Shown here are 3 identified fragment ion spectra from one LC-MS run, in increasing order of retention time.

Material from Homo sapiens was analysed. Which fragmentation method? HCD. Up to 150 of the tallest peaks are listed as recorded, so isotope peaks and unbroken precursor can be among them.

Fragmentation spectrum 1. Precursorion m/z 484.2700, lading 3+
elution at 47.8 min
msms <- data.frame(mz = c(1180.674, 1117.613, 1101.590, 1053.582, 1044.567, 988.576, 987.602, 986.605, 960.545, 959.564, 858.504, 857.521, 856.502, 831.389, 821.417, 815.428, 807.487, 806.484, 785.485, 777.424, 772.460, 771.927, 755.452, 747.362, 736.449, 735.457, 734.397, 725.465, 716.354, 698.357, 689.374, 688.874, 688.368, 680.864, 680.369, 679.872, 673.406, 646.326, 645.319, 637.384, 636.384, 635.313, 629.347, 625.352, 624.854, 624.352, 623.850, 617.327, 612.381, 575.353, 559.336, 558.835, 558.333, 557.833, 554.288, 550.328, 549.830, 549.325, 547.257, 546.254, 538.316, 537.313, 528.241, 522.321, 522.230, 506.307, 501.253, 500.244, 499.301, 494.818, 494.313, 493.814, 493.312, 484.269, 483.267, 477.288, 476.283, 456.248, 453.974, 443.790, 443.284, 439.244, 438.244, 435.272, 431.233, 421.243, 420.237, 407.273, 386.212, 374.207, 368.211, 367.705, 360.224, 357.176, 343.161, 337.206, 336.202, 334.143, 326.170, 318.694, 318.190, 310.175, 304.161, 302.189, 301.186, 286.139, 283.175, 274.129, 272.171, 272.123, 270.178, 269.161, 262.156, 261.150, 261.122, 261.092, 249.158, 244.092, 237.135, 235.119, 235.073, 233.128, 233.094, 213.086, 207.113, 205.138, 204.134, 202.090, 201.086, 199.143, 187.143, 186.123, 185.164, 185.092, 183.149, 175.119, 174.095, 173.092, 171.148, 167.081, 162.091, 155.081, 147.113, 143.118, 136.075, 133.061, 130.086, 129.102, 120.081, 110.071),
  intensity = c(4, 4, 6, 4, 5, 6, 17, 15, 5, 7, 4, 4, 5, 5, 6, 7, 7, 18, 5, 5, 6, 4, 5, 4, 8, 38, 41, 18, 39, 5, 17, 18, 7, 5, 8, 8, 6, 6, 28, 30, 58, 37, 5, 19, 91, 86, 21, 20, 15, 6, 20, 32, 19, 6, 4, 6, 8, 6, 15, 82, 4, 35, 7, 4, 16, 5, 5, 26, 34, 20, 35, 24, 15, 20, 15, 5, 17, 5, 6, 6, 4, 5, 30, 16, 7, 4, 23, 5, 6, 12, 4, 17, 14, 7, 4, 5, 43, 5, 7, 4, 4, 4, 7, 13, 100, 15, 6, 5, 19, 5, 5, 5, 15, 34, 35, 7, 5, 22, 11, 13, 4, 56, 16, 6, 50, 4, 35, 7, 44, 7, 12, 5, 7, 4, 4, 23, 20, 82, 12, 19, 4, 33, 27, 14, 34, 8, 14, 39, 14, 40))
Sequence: PYLGDVAVVVHPGK
ID confidence: fairly confident, 90%
Taxon: Homo sapiens
Fragment ions: immonium H 110.071; y1-H2O 129.102; y1-NH3 130.086; immonium Y 136.075; y1 147.113; y2-H2O 186.123; y2 204.134; y2 M+1 205.138; a2 233.128; b2 261.122; y5²⁺ 269.161; int(VAV) 270.178; int(GDV) 272.123; y3-H2O 283.175; int(LGD) 286.139; y3 301.186; y3 M+1 302.189; y6²⁺ 318.694; int(VVH) 336.202; int(VVH) M+1 337.206; int(GDVA) 343.161; b3 374.207; y4-H2O 420.237; y4-H2O M+1 421.243; b4 431.233; int(VVVH) 435.272; y4 438.244; y4 M+1 439.244; precursor³⁺ 484.269; b5-H2O 528.241; y5 537.313; y5 M+1 538.316; b5 546.254; b5 M+1 547.257; a6 617.327; y6 636.384; y6 M+1 637.384; b6 645.319; b6 M+1 646.326; a7 688.368; b7-H2O 698.357; b7 716.354; y7 735.457; y8 806.484; y8 M+1 807.487; b8 815.428

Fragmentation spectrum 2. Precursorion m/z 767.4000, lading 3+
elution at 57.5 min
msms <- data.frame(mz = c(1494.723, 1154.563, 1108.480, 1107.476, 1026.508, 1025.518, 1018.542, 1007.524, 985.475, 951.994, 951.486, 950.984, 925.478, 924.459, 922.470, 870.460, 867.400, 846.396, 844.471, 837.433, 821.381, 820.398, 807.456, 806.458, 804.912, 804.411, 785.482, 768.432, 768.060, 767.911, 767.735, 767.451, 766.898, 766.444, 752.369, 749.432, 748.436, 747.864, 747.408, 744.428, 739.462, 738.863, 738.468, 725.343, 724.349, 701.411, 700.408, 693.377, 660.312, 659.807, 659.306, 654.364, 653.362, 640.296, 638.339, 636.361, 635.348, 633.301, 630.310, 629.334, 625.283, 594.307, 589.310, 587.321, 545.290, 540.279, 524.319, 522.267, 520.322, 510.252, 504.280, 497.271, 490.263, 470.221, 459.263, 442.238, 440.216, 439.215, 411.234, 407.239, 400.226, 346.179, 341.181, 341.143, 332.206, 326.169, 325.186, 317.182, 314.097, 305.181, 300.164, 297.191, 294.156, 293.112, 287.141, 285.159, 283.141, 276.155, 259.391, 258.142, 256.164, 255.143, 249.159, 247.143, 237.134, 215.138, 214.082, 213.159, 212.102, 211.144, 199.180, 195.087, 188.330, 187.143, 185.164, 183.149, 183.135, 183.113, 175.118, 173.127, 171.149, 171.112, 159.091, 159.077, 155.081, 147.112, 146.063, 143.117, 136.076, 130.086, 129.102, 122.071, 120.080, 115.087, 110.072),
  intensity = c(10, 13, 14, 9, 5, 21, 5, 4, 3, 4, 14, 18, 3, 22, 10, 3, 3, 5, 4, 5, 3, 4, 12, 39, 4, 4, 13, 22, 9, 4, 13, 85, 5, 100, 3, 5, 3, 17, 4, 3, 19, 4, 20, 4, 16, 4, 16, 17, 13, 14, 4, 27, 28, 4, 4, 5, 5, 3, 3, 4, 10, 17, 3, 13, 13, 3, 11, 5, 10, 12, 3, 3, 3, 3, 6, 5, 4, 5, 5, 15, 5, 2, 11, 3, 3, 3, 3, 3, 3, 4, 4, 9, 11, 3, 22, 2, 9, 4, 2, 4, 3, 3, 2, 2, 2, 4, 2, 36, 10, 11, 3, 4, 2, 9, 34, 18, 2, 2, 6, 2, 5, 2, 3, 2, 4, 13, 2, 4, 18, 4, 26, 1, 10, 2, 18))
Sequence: (ac)-MIIGHVLPDKETSLVDAYEK
ID confidence: confident, 99%
Taxon: Homo sapiens
Fragment ions: immonium H 110.072; y1-H2O 129.102; y1-NH3 130.086; immonium Y 136.076; a1 146.063; y1 147.112; y2-H2O 258.142; y2 276.155; b2 287.141; int(GHV) 294.156; int(LPD) 326.169; int(PDK) 341.181; b3 400.226; int(IGHV) 407.239; y3 439.215; int(PDKE) 470.221; y4 510.252; b5 594.307; y5 625.283; b11-H2O²⁺ 629.334; b11²⁺ 638.339; b6 693.377; y6 724.349; y13-H2O²⁺ 738.863; y13²⁺ 747.864; y14²⁺ 804.411; y14²⁺ M+1 804.912; b7 806.458; b7 M+1 807.456; y7-NH3 820.398; y7 837.433; y16²⁺ 922.470; y8 924.459; y17²⁺ 950.984; y17²⁺ M+1 951.486; y17²⁺ M+2 951.994; y18²⁺ 1007.524; b9 1018.542; y9 1025.518; y10 1154.563; y13 1494.723

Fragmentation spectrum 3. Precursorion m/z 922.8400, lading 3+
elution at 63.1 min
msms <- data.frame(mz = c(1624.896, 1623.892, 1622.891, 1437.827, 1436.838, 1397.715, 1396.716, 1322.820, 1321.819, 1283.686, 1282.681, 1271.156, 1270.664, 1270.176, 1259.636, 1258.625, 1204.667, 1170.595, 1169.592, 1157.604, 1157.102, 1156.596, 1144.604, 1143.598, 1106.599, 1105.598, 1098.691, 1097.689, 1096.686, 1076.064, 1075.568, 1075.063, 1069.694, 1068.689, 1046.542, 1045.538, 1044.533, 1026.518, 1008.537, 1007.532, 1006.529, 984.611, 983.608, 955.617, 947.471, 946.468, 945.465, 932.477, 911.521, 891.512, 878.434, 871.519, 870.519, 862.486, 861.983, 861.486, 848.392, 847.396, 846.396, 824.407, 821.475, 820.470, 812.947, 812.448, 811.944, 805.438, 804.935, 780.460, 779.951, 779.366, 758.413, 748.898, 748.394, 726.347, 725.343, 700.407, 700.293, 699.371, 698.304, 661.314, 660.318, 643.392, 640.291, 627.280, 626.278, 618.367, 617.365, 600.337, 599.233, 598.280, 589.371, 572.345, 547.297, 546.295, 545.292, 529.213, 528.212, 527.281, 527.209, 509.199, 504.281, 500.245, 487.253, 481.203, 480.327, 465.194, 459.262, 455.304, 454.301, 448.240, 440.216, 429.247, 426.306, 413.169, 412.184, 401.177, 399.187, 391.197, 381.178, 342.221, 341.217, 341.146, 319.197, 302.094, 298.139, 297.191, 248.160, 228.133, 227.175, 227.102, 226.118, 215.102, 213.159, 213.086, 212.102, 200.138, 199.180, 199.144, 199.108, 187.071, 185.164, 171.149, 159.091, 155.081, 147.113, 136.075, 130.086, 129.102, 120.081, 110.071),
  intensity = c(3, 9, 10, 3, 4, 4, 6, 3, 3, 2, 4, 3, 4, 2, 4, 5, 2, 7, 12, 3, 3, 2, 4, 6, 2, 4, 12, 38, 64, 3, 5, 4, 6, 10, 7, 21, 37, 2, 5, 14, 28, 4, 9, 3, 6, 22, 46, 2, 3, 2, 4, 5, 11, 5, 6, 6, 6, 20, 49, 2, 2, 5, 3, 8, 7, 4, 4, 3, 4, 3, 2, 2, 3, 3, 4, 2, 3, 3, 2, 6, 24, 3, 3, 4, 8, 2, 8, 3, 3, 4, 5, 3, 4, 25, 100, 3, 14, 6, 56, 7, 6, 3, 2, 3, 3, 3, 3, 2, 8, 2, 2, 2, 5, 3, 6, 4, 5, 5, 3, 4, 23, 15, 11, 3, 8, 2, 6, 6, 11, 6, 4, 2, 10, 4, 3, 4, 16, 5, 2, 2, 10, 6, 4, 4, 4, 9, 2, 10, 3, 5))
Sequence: LYPRKGRIIPGADADVVVWDPEATK
ID confidence: fairly confident, 90%
Taxon: Homo sapiens
Fragment ions: y1-H2O 129.102; y1-NH3 130.086; immonium Y 136.075; y1 147.113; immonium W 159.091; int(PGA) 226.118; y2 248.160; int(PEA) 298.139; y3 319.197; int(PGAD) 341.146; int(RKG) 342.221; int(PEAT) 399.187; int(PGADA) 412.184; int(DPEA) 413.169; y4 448.240; int(KGRI) 455.304; int(RIIP) 480.327; int(PGADAD) 527.209; y5-H2O 527.281; int(WDPE) 528.212; int(WDPE) M+1 529.213; y5 545.292; y5 M+1 546.295; y5 M+2 547.297; y6 660.318; y7 846.396; y7 M+1 847.396; y7 M+2 848.392; b17²⁺ 911.521; y8 945.465; y8 M+1 946.468; y8 M+2 947.471; y9-H2O 1026.518; y9 1044.533; y9 M+1 1045.538; y9 M+2 1046.542; y10 1143.598; y10 M+1 1144.604; y11 1258.625; y11 M+1 1259.636